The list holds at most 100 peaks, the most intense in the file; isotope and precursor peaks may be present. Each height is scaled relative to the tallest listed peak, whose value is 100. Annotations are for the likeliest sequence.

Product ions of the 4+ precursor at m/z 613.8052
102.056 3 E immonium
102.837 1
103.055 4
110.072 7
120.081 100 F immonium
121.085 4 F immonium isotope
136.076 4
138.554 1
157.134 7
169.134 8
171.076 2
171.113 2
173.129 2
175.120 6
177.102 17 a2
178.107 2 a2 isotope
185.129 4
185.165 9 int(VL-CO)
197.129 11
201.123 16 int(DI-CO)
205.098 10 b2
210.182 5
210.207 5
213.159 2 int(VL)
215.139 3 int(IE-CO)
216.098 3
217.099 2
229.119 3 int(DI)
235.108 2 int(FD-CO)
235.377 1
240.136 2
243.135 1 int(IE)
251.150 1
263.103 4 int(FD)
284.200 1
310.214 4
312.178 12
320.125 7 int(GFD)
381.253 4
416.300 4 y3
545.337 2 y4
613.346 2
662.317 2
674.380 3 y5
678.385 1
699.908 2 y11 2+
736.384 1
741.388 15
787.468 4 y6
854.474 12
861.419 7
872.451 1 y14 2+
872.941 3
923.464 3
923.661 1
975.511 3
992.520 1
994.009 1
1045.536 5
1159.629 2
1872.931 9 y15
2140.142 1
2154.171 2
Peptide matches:
#1 FGFDIEDDDIRNEVLEELRK (confidence 0.90)
Modifications: none
Formula: C107H166N28O38
Error: -0.0 ppm
Share of listed intensity explained: 56%
Cleavages seen: 8 of 19
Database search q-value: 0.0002
Protein: 5-amino-6-(5-phospho-D-ribitylamino)uracil phosphatase YcsE (ycsE, P42962)
Organism: Bacillus subtilis

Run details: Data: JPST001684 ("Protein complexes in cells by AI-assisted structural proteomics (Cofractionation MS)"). The sample material stems from Bacillus subtilis subsp. subtilis str. 168. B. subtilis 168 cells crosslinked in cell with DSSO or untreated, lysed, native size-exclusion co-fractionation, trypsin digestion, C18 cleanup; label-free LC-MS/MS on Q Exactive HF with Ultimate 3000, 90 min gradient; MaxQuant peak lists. Experimental condition: strain: 168. Peptides were produced with trypsin as the protease.